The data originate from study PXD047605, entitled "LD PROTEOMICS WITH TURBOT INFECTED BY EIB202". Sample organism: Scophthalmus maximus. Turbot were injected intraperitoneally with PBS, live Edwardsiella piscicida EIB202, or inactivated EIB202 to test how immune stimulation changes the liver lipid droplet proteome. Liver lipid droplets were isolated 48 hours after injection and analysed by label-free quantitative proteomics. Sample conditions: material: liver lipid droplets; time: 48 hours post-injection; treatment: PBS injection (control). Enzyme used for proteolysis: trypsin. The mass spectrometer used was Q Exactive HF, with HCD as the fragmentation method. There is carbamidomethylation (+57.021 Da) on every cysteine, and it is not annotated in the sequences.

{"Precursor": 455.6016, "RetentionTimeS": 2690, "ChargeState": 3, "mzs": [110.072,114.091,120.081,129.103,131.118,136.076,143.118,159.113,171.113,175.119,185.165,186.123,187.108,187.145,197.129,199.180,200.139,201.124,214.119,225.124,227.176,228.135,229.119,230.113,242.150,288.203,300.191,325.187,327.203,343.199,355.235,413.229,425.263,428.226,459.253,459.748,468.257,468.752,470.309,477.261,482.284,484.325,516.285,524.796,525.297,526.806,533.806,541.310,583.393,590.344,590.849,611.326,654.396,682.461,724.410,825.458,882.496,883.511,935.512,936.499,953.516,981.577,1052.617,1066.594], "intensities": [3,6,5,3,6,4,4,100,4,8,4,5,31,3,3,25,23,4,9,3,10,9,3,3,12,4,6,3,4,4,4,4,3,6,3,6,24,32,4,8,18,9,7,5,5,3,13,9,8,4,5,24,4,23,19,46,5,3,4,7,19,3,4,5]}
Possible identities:
- VNVAVDLIISGHK, probable, 90%
Modified residues: none; Precursor mass error: +0.5 ppm; Bond coverage: 7 of 12; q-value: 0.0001; Neutral mass: 1363.783 Da; Order not shown by the fragments: V1-N2, D6-L7, S10-K13
Fragment ions:
ion	m/z
immonium H	110.072
y1-H2O	129.103
a2	186.123
b2	214.119
y4	428.226
y9-H2O^2	482.284
y10^2	526.806
y5	541.310
y6	654.396
y8	882.496
y9	981.577
y10	1052.617
Looks chimeric with: SVILQTLEGHLR (3+, m/z 455.93): y1 175.119, b2 187.108, y2 288.203, b3 300.191, y3 425.263, y5 611.326, y6 724.410, y7 825.458, y8 953.516